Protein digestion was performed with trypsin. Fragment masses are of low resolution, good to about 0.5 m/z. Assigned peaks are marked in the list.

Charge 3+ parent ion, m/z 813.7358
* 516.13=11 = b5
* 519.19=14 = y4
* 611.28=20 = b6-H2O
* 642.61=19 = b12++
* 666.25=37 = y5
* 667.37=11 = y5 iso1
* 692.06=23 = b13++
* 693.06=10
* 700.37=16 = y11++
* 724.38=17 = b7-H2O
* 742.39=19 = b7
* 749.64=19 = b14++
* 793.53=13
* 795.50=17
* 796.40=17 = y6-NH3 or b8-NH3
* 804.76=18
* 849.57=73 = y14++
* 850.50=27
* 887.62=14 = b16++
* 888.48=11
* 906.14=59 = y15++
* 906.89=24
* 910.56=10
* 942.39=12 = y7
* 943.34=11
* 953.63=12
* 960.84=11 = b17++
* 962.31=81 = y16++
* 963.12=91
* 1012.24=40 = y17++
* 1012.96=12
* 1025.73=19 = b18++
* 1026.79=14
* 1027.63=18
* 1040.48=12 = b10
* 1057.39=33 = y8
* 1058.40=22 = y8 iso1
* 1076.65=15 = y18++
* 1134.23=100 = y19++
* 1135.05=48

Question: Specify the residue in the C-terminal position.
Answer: The residue is lysine (K).

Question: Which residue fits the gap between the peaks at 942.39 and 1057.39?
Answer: Between the peaks lies a gap of 115.00, matching aspartate (D), for which the residue mass is 115.03.

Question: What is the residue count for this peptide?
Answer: 21 residues.

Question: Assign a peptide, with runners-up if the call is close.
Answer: TADEVLLANLKDVDEFFENEK
Confidence: 0.99
Alternatives: -

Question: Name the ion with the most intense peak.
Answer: Assignment for m/z 1134.23: y19++, i.e. the last 19 residues (DEVLLANLKDVDEFFENEK), charge 2+.